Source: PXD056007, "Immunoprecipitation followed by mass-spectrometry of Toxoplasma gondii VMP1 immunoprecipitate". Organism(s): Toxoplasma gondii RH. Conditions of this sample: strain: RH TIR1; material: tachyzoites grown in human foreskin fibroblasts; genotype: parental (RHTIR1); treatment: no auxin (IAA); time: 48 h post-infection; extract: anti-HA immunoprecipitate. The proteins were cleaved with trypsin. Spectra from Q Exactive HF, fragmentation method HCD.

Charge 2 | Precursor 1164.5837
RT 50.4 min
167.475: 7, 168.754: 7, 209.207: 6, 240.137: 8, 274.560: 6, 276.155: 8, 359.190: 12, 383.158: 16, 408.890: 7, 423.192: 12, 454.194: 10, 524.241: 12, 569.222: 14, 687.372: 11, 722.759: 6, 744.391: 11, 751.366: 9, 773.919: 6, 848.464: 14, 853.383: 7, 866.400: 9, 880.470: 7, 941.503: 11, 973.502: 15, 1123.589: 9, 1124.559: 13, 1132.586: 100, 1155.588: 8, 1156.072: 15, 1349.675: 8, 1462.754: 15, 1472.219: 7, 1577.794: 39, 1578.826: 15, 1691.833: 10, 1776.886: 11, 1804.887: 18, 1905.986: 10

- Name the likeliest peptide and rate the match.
  [Gln->pyro-Glu]-QGVDADINGLRQVLDNLTM[Oxidation]EK
Estimated probability: 0.99

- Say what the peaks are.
  * 276.155 = y2
* 423.192 = y3
* 524.241 = y4
* 751.366 = y6
* 866.400 = y7
* 880.470 = y15++
* 973.502 = y17++
* 383.158 = b4
* 454.194 = b5
* 569.222 = b6
* 853.383 = b9
* 1349.675 = b13
* 1462.754 = b14
* 1577.794 = b15
* 1691.833 = b16
* 1804.887 = b17
* 1905.986 = b18
* 359.190 = y3-CH4SO
* 687.372 = y6-CH4SO
* 941.503 = y17-CH4SO++
* 240.137 = a3
* 1132.586 = precursor-CH4SO++
* 1155.588 = precursor-H2O++
* 1156.072 = precursor-NH3++

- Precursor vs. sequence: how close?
  A theoretical m/z of 1164.5786 puts the error at +4.3 ppm.

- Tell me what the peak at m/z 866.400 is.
  m/z 866.400 is y7: the last 7 residues (DNLTMEK), charge 1+.

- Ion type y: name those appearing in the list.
  y2, y3, y4, y6, y7, y15 and y17.